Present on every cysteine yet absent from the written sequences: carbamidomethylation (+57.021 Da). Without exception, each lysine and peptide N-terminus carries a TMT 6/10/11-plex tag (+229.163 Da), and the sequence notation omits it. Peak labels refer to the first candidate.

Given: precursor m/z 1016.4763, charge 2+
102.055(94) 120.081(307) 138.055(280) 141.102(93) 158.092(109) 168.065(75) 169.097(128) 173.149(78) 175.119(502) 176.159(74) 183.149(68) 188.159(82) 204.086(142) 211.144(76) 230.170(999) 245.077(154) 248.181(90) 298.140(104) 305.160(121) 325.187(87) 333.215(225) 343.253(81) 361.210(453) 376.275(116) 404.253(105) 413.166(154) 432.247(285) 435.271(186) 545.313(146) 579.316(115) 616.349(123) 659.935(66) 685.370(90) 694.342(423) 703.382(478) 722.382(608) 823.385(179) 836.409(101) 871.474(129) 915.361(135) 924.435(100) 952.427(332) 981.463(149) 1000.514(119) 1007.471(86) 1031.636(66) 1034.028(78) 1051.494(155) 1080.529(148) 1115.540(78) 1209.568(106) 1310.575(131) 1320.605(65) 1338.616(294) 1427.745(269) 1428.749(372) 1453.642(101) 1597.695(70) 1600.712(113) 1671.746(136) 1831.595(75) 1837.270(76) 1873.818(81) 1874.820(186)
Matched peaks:
102.055  Imm-E
120.081  Imm-F
158.092  y1-NH3
175.119  y1
230.170  intact tag
245.077  int DE
305.160  y2-NH3
333.215  a1
361.210  b1
404.253  a2
432.247  b2
435.271  y3
579.316  b3
694.342  b4
722.382  y6
823.385  b5
924.435  y8
952.427  b6
981.463  y9
1007.471  precursor-H2O^2
1051.494  b7
1080.529  y10
1209.568  y11
1310.575  b10
1320.605  y12-H2O
1338.616  y12
1453.642  y13
1597.695  b13
1600.712  y14
1671.746  y15
Peptide call: MAFDEEVGSDSAELFR - near certain, 99%
Modified residues: only the fixed ones
Formula: C85[13C]4H135N20[15N]O31S
Calculated mass: 2030.9458 Da
Precursor error: -3.8 ppm
Cleavages seen: 11 of 15
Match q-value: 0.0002
Organism: Mus musculus
Neutral mass: 2030.938 Da
Probable second peptide in the scan: LSDASPAEDEQFVPAPLNVAETSSSVR, 3+, precursor 1015.84. Ions: b3 545.313, b4 616.349, b5 703.382, y8 836.409, b7 871.474, b8 1000.514, b9 1115.540, y14 1427.745

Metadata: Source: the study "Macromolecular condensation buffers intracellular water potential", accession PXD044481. In terms of species, the sample is from Mus musculus. Sample conditions: material: primary lung fibroblasts; tmt channels: control, hypoosmotic, hyperosmotic, low temperature, high temperature (duplicates) mixed in one run. Peptides were produced with trypsin as the protease. Mass spectrometer Q Exactive, fragmentation HCD.